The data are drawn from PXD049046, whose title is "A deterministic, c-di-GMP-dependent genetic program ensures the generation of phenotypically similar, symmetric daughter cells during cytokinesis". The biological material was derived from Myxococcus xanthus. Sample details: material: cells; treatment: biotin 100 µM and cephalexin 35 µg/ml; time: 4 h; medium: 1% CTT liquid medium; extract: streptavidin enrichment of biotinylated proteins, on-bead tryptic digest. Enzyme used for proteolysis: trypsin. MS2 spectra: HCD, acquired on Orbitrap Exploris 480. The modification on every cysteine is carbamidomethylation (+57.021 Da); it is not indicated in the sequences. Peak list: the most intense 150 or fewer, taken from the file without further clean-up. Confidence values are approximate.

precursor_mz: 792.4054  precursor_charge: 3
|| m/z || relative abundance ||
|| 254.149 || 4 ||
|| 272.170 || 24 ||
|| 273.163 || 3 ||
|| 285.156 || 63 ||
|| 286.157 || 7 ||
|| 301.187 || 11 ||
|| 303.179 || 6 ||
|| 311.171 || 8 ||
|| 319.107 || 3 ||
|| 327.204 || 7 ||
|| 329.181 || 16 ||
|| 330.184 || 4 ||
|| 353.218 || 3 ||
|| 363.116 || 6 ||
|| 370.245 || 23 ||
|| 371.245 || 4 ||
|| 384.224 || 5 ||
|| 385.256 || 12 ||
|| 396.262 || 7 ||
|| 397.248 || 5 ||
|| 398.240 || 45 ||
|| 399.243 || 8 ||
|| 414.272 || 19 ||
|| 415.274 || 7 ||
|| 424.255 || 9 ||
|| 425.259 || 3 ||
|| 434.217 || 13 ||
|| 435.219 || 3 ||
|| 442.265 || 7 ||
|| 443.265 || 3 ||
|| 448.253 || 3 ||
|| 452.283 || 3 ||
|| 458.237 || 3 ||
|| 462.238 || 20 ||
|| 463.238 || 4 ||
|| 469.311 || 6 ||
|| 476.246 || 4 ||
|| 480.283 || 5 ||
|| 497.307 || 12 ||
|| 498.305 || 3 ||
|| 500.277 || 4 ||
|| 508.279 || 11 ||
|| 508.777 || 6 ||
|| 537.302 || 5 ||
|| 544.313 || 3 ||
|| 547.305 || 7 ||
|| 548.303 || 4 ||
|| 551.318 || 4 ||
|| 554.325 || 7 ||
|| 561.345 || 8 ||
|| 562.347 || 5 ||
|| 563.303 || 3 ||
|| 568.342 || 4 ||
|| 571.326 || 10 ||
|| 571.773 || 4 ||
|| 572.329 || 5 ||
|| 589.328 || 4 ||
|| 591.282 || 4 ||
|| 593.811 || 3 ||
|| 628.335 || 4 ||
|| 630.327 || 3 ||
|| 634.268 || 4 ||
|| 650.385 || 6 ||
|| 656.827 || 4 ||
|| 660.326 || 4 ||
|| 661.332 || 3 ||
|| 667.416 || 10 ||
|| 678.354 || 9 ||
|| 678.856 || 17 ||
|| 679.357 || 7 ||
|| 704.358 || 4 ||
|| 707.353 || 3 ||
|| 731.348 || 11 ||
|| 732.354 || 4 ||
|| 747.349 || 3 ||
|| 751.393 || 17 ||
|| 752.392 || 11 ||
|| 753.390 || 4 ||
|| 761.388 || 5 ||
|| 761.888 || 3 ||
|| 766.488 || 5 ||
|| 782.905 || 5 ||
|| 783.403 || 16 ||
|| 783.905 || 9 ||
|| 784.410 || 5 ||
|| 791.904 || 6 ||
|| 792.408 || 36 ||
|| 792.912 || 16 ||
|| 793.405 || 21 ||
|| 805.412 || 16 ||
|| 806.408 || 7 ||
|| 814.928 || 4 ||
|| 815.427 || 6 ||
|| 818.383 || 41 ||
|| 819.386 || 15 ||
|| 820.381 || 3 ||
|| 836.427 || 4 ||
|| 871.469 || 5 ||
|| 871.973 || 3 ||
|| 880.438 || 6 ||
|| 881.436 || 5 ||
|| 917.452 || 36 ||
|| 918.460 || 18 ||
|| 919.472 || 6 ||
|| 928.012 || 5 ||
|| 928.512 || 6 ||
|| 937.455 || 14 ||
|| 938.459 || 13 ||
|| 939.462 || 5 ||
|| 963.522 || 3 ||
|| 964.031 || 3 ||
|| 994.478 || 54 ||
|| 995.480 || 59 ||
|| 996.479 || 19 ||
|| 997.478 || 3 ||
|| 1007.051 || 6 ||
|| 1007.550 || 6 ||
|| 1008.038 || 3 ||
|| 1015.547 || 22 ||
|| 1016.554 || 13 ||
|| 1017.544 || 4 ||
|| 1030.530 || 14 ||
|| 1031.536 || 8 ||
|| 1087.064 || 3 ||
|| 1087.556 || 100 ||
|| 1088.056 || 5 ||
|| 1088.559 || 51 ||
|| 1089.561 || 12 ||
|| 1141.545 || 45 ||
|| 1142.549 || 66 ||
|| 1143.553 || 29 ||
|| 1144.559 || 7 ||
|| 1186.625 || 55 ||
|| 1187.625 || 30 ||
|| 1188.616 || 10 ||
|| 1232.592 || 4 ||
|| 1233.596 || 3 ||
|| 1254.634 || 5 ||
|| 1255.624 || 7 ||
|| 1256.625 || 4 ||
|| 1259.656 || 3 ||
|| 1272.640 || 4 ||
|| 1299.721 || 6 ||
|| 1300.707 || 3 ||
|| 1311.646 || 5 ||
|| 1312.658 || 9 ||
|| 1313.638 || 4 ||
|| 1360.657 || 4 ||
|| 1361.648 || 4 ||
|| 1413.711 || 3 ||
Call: MACSALIDKLEQPITLEPMSK - probable, 90%
Modifications: only the fixed ones
Formula: C102H175N25O33S3
Calculated monoisotopic mass: 2374.1946 Da
Error: -0.1 ppm
Intensity explained: 14%
Cleavages seen: 13 of 20
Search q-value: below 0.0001
Precursor neutral mass: 2374.194 Da
Residues whose order the peaks leave open: M1-A2, D8-L10, P13-I14, P18-K21
Ion assignments:
* 462.238 = y4
* 591.282 = y5
* 704.358 = y6
* 805.412 = y7
* 1015.547 = y9
* 508.279 = y9++
* 1272.640 = y11
* 814.928 = y14++
* 871.469 = y15++
* 928.012 = y16++
* 963.522 = y17++
* 1007.051 = y18++
* 1087.064 = y19++
* 363.116 = b3
* 634.268 = b6
* 747.349 = b7
* 1232.592 = b11
* 1360.657 = b12
* 836.427 = b15++
* 563.303 = y10-H2O++
* 1254.634 = y11-H2O
* 1255.624 = y11-NH3
* 792.408 = precursor+++
* 463.238 = y4 isotope
* 508.777 = y9++ isotope
* 815.427 = y14++ isotope
* 871.973 = y15++ isotope
* 928.512 = y16++ isotope
* 964.031 = y17++ isotope
* 1007.550 = y18++ isotope
* 1016.554 = y9 isotope
* 1233.596 = b11 isotope
* 1256.625 = y11-NH3 isotope
Probably co-isolated: AVNIVGLVSCADLPR (2+, m/z 792.43): y2 272.170, b3 285.156, y3 385.256, b4 398.240, b5 497.307, b6 554.325, b7 667.416, y6 731.348, y7 818.383, y8 917.452, y9 1030.530, y10 1087.556, y11 1186.625